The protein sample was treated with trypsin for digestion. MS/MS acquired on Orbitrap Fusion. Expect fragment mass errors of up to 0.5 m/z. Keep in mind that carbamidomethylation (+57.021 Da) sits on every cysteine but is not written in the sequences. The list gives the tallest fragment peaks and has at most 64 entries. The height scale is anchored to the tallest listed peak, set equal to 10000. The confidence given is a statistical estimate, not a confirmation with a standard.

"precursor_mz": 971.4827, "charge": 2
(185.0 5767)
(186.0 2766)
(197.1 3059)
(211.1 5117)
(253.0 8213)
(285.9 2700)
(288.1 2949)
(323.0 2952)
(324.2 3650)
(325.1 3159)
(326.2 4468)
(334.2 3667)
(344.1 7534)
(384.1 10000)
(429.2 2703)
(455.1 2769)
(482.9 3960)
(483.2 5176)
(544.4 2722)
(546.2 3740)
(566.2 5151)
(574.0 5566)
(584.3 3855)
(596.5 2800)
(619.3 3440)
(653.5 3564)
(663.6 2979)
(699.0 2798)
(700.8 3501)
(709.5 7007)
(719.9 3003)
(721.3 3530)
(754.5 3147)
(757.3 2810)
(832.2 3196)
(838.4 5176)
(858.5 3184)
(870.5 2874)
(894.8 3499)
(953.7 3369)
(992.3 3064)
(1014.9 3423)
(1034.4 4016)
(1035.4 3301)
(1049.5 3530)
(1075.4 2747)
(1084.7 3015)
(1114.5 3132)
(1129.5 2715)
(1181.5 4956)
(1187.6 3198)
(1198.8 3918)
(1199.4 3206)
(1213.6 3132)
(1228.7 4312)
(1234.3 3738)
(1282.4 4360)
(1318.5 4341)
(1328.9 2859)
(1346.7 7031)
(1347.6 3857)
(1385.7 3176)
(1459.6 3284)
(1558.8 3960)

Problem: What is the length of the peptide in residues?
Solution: It contains 18 residues.

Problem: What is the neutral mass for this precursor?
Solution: Using (m/z − 1.00728) × 2, the mass is 1940.951 Da.

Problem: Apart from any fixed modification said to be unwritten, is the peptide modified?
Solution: No reportable modification.

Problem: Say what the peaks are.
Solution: {"b2": 253.0, "y3-H2O": 326.2, "y3": 344.1, "b3": 384.1, "a4": 455.1, "b4": 483.2, "b6": 709.5, "y8": 757.3, "b7": 838.4, "y9": 858.5, "y13": 1346.7, "y13 isotope": 1347.6, "y14": 1459.6, "y15": 1558.8}

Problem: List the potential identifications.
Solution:
  DHMVLLEFVTAAGITHGM | 99%

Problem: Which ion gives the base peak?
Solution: m/z 384.1 represents b3, namely the first 3 residues (DHM), charge 1+.

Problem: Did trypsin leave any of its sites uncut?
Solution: No site was missed.

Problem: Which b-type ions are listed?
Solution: b2, b3, b4, b6 and b7.

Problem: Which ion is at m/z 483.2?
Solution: The ion at m/z 483.2 is b4, corresponding to the first 4 residues (DHMV), charge 1+.